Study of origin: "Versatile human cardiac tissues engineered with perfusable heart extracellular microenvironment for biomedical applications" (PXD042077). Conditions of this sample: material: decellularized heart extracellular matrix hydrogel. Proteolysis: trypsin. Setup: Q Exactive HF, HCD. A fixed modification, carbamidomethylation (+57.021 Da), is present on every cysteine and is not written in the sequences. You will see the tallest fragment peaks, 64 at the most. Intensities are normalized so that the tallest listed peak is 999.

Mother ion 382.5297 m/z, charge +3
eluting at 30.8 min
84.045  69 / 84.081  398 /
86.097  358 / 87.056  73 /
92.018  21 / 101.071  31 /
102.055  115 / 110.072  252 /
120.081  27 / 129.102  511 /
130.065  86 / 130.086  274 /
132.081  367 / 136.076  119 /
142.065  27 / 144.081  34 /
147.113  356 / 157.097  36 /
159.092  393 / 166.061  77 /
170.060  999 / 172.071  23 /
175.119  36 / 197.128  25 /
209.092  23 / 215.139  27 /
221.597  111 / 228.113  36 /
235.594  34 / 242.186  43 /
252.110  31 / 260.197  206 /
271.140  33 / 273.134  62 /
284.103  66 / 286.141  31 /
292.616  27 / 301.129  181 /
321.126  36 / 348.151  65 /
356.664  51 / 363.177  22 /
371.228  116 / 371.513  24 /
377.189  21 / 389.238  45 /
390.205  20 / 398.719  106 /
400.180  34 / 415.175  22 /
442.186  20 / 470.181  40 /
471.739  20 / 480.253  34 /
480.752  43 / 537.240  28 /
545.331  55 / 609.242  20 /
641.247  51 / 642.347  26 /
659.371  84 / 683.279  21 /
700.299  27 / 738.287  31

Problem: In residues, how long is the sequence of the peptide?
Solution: 9 residues in total.

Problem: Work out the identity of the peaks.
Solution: 147.113: y(1) +K, 260.197: y(2) +L, 389.238: y(3) +E, 545.331: y(5) +GV, 659.371: y(6) +N, 398.719: y(7)^2 +H, 480.253: y(8)^2 +Y, 301.129: b(4)^2, 129.102: y(1)-H2O, 130.086: y(1)-NH3, 242.186: y(2)-H2O, 371.228: y(3)-H2O, 642.347: y(6)-NH3, 390.205: y(7)-NH3^2, 471.739: y(8)-NH3^2, 292.616: b(4)-NH3^2, 641.247: b(5)-NH3, 321.126: b(5)-NH3^2, 157.097: int(GV), 172.071: int(NG), 252.110: int(HN), 271.140: int(NGV), 286.141: int(GVE), 400.180: int(NGVE), 415.175: int(YHN), 84.045: E-H2O immonium, 84.081: K-NH3 immonium, 86.097: L/I immonium, 87.056: N immonium, 102.055: E immonium, 110.072: H immonium, 136.076: Y immonium, 159.092: W immonium

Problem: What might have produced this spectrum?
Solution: WYHNGVELK
Certainty: very high
Not ruled out: none found